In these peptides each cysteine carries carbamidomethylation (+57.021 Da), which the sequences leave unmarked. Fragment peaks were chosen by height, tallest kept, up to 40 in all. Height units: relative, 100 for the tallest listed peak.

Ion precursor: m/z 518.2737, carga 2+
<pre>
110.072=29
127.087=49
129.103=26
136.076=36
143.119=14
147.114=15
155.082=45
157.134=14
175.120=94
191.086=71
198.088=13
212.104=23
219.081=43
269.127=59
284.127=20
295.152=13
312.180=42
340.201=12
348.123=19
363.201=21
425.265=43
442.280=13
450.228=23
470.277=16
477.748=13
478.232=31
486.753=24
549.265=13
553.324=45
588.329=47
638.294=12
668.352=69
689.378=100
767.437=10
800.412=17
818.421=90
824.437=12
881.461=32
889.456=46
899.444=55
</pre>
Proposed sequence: (+26)-AGGGVDGAIHR
Confidence: very likely
Theoretical neutral mass: 1034.5257 Da
Precursor error: +6.9 ppm
Bond coverage: 8 of 10
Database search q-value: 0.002
Observed mass: 1034.533 Da
Assigned peaks:
* 175.120 = y(1)
* 668.352 = y(6)
* 269.127 = b(4)
* 127.087 = a(2)
* 553.324 = y(5)
* 155.082 = b(2)
* 425.265 = y(3)
* 312.180 = y(2)
* 881.461 = y(9)
* 110.072 = H immonium
* 212.104 = b(3)
* 295.152 = y(2)-NH3
* 824.437 = y(8)

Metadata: Organism of origin: Bombyx mori. Proteolysis: trypsin. These are HCD spectra acquired on Orbitrap Exploris 480.